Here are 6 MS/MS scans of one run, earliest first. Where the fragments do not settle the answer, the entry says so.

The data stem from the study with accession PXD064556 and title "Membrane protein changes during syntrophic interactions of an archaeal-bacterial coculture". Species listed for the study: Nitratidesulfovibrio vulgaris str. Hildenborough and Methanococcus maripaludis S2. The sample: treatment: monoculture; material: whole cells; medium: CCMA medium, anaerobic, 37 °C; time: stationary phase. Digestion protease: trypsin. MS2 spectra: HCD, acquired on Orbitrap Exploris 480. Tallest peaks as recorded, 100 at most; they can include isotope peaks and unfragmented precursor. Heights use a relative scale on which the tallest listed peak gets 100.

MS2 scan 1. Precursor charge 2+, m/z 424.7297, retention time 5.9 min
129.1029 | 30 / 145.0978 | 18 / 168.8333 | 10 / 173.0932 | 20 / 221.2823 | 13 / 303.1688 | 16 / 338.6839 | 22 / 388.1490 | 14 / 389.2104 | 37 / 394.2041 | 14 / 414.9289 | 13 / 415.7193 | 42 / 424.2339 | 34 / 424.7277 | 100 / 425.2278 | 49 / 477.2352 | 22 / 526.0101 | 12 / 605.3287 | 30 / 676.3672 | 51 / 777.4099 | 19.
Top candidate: ATAKEGSGK (85%); or another sequence or form (15%)
Error: +5.8 ppm; Species: Methanococcus maripaludis
Marked peaks:
  129.10 y1-H2O
  145.10 a2
  173.09 b2
  303.17 y6 2+
  338.68 y7 2+
  389.21 y8 2+
  415.72 p-H2O 2+
  424.73 p 2+
  425.23 p 2+ isotope
  477.24 y5
  605.33 y6
  676.37 y7
  777.41 y8

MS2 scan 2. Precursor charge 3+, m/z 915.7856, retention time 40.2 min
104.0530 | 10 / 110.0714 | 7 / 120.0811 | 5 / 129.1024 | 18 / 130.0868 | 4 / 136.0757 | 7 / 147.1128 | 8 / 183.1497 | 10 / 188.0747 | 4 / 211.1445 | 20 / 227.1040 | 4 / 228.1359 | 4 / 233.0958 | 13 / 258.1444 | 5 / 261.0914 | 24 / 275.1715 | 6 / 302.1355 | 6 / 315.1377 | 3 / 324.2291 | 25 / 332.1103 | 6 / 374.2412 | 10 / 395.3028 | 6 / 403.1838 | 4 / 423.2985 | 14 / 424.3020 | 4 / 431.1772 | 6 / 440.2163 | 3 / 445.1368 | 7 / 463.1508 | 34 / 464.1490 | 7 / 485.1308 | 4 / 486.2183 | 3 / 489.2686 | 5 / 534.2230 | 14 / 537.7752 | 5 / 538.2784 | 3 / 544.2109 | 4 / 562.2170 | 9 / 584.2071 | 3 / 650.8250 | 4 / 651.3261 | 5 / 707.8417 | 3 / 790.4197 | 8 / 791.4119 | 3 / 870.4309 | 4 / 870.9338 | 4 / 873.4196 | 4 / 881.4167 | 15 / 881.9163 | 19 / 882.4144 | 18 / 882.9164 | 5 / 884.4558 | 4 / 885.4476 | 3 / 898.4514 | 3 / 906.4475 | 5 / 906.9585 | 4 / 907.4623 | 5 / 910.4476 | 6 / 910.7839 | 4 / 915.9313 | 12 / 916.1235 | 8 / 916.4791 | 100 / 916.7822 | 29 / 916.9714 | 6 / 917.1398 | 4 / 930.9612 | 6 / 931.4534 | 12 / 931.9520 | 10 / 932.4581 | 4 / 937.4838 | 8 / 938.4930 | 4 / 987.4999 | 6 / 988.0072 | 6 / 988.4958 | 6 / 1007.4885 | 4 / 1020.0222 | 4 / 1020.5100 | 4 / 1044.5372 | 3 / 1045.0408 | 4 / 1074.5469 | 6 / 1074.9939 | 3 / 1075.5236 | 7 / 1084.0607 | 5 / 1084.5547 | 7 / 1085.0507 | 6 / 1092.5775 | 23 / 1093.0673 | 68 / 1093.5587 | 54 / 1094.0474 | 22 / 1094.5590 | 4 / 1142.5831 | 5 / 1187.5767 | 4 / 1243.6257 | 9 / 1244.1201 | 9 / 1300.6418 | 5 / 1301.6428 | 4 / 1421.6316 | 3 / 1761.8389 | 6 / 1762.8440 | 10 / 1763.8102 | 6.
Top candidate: unknown

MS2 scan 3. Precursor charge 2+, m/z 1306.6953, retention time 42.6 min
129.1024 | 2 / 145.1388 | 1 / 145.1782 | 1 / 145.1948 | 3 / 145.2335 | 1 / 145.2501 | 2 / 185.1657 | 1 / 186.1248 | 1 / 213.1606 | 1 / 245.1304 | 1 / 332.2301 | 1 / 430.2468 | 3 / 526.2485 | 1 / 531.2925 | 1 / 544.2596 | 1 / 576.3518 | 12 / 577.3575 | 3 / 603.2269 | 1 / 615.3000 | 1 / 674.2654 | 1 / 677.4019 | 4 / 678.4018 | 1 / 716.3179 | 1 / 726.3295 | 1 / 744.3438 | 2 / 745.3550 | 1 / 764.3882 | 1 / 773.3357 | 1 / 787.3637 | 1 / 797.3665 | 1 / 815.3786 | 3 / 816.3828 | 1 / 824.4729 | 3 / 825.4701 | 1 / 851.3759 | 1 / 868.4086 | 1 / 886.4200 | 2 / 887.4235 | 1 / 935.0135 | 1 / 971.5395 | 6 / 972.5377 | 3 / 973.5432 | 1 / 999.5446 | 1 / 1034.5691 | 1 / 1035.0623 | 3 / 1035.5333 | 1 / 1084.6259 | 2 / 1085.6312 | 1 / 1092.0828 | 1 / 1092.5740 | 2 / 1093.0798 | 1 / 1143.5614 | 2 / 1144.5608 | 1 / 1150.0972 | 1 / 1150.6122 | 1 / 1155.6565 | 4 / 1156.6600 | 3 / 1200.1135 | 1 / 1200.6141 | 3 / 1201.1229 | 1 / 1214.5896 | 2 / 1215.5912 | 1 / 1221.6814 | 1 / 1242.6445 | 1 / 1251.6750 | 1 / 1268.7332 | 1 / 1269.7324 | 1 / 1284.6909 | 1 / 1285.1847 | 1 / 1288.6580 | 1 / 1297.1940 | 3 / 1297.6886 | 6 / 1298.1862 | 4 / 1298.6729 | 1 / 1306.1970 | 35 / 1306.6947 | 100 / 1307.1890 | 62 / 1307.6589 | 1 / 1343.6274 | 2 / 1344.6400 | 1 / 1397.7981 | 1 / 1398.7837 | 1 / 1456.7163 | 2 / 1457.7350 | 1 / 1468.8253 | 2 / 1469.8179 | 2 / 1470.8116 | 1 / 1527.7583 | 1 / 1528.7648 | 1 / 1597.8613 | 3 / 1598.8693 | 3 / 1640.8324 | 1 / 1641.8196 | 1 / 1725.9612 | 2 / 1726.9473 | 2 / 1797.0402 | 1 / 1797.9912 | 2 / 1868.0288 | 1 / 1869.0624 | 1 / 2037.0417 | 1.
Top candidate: no peptide assigned

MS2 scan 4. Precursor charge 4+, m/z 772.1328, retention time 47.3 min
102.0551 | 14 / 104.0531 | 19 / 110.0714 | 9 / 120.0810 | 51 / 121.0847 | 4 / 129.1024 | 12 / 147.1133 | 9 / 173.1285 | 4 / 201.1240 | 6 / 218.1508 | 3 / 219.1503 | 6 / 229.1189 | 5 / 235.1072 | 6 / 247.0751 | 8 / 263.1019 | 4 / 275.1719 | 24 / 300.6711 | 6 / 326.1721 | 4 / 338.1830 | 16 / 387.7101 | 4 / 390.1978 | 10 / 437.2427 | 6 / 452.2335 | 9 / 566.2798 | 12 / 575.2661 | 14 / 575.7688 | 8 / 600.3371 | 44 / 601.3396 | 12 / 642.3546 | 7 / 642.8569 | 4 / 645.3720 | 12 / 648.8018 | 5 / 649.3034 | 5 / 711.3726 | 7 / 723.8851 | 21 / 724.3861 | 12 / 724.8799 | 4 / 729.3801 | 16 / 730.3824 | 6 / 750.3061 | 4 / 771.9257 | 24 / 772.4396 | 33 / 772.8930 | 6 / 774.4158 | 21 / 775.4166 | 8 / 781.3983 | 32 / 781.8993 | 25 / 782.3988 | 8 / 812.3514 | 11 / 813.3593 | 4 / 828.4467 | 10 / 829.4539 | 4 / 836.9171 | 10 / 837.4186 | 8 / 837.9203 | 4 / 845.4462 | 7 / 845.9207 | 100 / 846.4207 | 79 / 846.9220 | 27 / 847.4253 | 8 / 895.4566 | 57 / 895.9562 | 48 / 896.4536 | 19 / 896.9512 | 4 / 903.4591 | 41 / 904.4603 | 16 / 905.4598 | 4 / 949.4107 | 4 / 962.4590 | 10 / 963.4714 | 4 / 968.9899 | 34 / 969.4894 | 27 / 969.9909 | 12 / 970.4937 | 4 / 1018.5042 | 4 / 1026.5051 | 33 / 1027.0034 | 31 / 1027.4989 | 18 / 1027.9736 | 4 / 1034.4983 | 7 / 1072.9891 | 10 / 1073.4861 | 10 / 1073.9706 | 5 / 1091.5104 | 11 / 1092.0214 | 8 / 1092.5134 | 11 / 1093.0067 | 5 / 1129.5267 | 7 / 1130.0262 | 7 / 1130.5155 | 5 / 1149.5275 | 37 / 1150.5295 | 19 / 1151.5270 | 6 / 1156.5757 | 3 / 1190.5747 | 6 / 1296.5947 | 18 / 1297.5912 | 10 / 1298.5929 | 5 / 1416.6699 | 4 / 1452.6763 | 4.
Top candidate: TVHPPLEEMDFVEDYARDLVEPLNGAK via the M+1 peak (90%)
Marked peaks:
  102.06 imm. E
  104.05 imm. M
  110.07 imm. H
  120.08 imm. F
  121.08 imm. F isotope
  129.10 y1-H2O
  147.11 y1
  173.13 a2
  201.12 b2
  218.15 y2
  275.17 y3
  326.17 int(VEP)
  338.18 b3
  387.71 b7 2+
  437.24 int(PPLE)
  452.23 b8 2+
  566.28 int(PPLEE)
  575.27 b10 2+
  575.77 b10 2+ isotope
  645.37 b6
  648.80 b11 2+
  649.30 b11 2+ isotope
  711.37 y7-NH3
  774.42 b7
  775.42 b7 isotope
  836.92 y15-NH3 2+
  837.42 y15-NH3 2+ isotope
  837.92 y15-NH3 2+ 2nd isotope
  903.46 b8
  904.46 b8 isotope
  905.46 b8 2nd isotope
  1034.50 b9
  1072.99 b18 2+
  1073.49 b18 2+ isotope
  1129.53 b19 2+
  1130.03 b19 2+ isotope
  1149.53 b10
  1150.53 b10 isotope
  1151.53 b10 2nd isotope
  1296.59 b11
  1297.59 b11 isotope
  1298.59 b11 2nd isotope

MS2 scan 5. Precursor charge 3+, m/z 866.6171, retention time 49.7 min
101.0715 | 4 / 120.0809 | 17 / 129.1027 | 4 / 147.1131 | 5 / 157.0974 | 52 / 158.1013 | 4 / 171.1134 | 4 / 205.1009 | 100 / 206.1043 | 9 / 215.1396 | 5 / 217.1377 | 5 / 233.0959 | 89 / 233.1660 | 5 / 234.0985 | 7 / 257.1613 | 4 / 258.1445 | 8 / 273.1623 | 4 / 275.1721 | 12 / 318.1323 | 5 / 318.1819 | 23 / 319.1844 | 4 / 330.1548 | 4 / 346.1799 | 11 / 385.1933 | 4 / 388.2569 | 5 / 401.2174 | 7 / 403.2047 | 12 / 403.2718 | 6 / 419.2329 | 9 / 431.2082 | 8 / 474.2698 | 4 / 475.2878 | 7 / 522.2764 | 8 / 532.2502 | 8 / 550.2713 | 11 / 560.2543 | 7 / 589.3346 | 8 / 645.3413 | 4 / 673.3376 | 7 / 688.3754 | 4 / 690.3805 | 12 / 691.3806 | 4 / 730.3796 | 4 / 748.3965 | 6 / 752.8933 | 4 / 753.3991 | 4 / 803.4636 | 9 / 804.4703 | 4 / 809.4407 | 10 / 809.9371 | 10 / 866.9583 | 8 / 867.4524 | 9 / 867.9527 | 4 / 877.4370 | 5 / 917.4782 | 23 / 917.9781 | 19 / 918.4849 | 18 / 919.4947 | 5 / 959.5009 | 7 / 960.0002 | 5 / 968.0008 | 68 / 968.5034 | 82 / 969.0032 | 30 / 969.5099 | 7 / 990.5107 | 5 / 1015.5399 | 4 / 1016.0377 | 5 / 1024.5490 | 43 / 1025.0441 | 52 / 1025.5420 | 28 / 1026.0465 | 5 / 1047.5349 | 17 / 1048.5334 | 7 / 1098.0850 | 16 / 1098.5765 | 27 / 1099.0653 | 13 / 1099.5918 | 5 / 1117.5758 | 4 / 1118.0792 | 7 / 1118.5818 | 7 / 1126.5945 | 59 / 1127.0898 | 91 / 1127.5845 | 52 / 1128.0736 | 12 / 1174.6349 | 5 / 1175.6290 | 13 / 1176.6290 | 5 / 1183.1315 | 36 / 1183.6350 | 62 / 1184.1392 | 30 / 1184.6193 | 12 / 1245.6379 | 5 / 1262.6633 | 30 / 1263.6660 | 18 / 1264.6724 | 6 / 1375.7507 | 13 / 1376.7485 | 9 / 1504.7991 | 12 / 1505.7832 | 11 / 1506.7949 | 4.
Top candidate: unidentified

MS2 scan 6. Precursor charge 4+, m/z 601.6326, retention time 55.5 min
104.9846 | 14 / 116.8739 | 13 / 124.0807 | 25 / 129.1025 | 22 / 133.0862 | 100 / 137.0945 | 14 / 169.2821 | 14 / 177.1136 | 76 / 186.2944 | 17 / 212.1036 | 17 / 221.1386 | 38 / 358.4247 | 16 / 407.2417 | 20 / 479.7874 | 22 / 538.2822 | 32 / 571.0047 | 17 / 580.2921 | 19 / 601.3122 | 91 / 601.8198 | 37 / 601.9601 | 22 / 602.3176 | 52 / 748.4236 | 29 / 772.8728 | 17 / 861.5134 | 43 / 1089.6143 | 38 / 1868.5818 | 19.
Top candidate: unknown